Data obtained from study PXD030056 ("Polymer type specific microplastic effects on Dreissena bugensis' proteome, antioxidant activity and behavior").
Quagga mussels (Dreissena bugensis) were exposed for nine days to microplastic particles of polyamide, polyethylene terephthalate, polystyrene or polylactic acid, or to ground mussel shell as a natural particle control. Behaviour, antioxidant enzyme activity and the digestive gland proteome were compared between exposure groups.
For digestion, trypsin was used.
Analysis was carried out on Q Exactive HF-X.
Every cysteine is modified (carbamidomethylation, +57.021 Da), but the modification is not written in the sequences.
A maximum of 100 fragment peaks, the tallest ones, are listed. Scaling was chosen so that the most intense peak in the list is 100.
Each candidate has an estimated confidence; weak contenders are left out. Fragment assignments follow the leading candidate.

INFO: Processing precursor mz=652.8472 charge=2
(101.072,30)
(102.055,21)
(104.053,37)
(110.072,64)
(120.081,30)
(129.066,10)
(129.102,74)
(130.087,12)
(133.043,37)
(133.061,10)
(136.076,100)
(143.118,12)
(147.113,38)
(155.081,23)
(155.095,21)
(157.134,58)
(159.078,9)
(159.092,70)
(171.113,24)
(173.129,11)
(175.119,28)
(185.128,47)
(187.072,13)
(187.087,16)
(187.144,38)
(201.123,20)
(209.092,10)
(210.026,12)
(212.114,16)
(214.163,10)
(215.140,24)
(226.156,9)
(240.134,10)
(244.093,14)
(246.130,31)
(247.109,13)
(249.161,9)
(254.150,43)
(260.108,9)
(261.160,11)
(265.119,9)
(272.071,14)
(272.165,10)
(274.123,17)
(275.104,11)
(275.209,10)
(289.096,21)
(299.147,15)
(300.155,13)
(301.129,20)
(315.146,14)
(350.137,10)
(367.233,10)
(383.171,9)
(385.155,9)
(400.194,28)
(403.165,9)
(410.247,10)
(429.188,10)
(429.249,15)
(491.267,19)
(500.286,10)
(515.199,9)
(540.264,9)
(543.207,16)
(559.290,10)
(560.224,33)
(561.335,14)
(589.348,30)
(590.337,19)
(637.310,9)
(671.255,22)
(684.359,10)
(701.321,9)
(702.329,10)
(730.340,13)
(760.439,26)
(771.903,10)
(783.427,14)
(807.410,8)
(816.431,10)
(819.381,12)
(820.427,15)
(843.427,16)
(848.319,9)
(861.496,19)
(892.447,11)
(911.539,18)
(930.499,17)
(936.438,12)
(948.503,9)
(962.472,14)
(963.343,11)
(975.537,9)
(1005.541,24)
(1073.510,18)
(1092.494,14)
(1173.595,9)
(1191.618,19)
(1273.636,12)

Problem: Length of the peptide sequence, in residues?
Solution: Peptide length = 13 residues.

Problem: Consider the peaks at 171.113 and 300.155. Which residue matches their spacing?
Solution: A difference of 129.042 is observed; it matches glutamate (E), residue mass 129.043.

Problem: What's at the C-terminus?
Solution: K, that is, lysine.

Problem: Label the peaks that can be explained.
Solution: y1+ +K (147.11); y4+ +CIA (491.27); y5+ +V (590.34); y7+ +GI (760.44); y8+ +T (861.50); y9+ +S (948.50); y10+ +G (1005.54); y12+ +GE (1191.62); b2+ +IG (171.11); b3+ +E (300.16); y1-H2O+ (129.10); y1-NH3+ (130.09); y2-NH3+ (201.12); y9-H2O+ (930.50); y11-NH3++ (559.29); y12-H2O+ (1173.60); a2+ (143.12); a3+ (272.17); imm(E) (102.06); imm(C(cam)) (133.04)

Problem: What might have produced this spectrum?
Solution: IGEGSTGIVCIAK - high, 99%

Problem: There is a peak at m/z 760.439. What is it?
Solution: The peak at m/z 760.439 is the ion y7+, which here means the last 7 residues (GIVCIAK), charge 1+.

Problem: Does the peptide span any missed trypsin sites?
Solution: No missed sites.

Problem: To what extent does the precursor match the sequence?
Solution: Theoretical m/z = 652.8476, thus error = -0.6 ppm.